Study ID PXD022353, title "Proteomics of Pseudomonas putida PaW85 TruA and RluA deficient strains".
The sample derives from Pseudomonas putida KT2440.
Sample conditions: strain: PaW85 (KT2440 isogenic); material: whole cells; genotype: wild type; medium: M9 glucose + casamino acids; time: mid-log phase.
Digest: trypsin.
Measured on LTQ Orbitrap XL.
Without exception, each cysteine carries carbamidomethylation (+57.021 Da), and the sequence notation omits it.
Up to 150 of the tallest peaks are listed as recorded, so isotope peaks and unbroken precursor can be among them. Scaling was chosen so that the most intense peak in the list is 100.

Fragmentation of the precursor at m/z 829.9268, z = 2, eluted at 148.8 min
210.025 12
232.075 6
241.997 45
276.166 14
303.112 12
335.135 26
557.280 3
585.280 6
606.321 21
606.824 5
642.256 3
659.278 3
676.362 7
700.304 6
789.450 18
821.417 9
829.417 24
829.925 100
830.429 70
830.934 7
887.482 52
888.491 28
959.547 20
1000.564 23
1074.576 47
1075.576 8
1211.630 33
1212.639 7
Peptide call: GYNLHDAVLTGIETR
Reliability: low, 50%
Not ruled out: GYNLHDAVLTGLETR [low, 50%]
Fragment ions for the first candidate: 276.17 y2, 335.14 b3, 557.28 a5, 585.28 b5, 606.32 y11^2, 606.82 y11^2 isotope, 676.36 y6, 700.30 b6, 789.45 y7, 821.42 parent-NH3^2, 829.93 parent^2, 830.43 parent^2 isotope, 830.93 parent^2 2nd isotope, 959.55 y9, 1074.58 y10, 1075.58 y10 isotope, 1211.63 y11, 1212.64 y11 isotope